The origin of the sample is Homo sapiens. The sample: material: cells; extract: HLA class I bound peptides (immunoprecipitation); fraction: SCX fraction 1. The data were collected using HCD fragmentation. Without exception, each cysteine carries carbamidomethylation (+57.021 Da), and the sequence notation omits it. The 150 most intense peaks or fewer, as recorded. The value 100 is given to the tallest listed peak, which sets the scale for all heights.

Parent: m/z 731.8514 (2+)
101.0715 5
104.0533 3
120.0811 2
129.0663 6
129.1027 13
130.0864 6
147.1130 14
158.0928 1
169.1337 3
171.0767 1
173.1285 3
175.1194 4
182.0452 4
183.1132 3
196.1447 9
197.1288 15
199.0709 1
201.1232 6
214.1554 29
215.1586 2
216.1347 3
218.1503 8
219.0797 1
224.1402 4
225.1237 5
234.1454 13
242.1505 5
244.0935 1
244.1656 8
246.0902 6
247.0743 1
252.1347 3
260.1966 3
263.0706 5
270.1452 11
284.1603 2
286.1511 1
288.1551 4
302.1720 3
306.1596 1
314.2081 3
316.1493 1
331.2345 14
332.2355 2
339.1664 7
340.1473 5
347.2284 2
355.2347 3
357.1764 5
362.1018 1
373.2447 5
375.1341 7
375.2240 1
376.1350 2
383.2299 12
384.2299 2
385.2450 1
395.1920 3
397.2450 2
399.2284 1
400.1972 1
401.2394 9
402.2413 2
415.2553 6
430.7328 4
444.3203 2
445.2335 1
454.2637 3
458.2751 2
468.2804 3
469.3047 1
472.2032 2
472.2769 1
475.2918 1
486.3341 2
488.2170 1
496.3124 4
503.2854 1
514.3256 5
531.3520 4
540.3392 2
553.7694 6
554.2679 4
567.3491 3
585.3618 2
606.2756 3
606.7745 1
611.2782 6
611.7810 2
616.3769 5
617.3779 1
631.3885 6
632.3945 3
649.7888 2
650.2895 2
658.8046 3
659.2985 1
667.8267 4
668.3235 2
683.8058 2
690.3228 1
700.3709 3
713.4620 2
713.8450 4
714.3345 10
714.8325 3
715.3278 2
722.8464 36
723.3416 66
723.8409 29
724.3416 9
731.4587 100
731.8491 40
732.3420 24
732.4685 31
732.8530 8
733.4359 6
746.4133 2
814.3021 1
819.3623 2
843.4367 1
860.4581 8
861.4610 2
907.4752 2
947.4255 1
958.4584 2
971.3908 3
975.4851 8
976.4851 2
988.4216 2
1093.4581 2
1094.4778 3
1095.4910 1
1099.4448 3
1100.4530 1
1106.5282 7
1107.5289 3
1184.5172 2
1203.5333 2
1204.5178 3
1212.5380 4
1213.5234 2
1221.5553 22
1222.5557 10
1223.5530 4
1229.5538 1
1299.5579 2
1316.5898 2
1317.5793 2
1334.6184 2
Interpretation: QIDMDNDRQLSK
Confidence: near certain
Lower-ranked matches: none close
Theoretical neutral mass: 1461.6882 Da; Explained intensity: 52%; Backbone bonds with an ion: 11 of 11; Protein match: Peptidyl-prolyl cis-trans isomerase FKBP7 (FKBP7, Q9Y680); Residues: 156-167; Protein's organism: Homo sapiens
Peak labels: 723.34: precursor-NH3++ | 731.85: precursor++ | 722.85: precursor-H2O++ | 214.16: a2 | 723.84: precursor-NH3++ M+1 | 1221.56: y10 | 147.11: y1 | 129.10: y1-H2O | 234.15: y2 | 1222.56: y10 M+1 | 724.34: precursor-NH3++ M+2 | 860.46: y7 | 975.49: y8 | 1106.53: y9 | 339.17: b3-H2O | 631.39: y5 | 553.77: y9++ | 130.09: y1-NH3 | 611.28: y10++ | 201.12: int LS | 242.15: b2 | 340.15: b3-NH3 | 225.12: b2-NH3 | 101.07: a1 | 357.18: b3 | 224.14: b2-H2O | 430.73: y7++ | 667.83: y11++ | 1223.55: y10 M+2 | 554.27: y9++ M+1 | 1212.54: b10-NH3 | 658.80: b11++ | 216.13: y2-H2O | 1107.53: y9 M+1 | 606.28: b10-H2O++ | 632.39: y5 M+1 | 971.39: b8-NH3 | 183.11: int LS-H2O | 1204.52: y10-NH3 | 1099.44: b9-NH3 | 104.05: imm(M) | 173.13: int LS-CO | 1203.53: y10-H2O | 861.46: y7 M+1 | 649.79: b11-H2O++ | 1334.62: y11 | 347.23: y3 | 650.29: b11-H2O++ M+1 | 958.46: y8-NH3 | 1316.59: b11 | 611.78: y10++ M+1 | 215.16: a2 M+1 | 976.49: y8 M+1 | 668.32: y11++ M+1 | 1299.56: b11-NH3 | 746.41: y6 | 988.42: b8 | 247.07: int DM | 362.10: int DMD | 1100.45: b9-NH3 M+1 | 1229.55: b10 | 219.08: int DM-CO | 488.22: b4 | 843.44: y7-NH3 | 400.20: int DRQ | 475.29: y4 | 606.77: b10-H2O++ M+1 | 814.30: b7-H2O